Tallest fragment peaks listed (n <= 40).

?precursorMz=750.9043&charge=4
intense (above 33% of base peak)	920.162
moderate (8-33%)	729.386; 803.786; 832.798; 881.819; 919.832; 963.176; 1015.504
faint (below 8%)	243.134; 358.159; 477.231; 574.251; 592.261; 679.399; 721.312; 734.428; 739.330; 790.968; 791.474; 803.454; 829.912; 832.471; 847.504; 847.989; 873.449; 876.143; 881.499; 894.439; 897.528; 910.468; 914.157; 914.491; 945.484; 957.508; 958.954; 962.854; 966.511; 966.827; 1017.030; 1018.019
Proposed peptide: LEDFSFPENKVNIEN(+0.98)LLDLNVIKAPK
Certainty: tentative
Runners-up: LEDFSFPENKVNIENLLDLN(+0.98)VIKAPK, speculative
Too few site-determining ions to place the modification firmly.
Neutral mass: 2999.588 Da
Peaks accounted for for the first candidate: 734.43 y13^2, 790.97 y14^2, 847.99 y15^2, 897.53 y16^2, 679.40 y18^3, 803.79 y21^3, 832.80 y22^3, 881.82 y23^3, 920.16 y24^3, 963.18 y25^3, 243.13 b2, 358.16 b3, 592.26 b5, 739.33 b6, 574.25 b5-18, 721.31 b6-18, 791.47 y14^2 13C

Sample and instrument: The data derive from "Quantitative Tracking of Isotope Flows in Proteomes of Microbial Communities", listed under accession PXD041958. The study develops a proteomic stable isotope probing method that identifies and quantifies 15N incorporation into thousands of proteins from microbial community samples. It was validated with acid mine drainage biofilm standards of known 15N enrichment and then used to follow 15N flow from established into regrowing biofilms over time. These runs are repeat injections of one dynamic SIP sample at the first time point. Proteolysis: trypsin. Acquisition details: instrument LTQ Orbitrap Velos, fragmentation CID.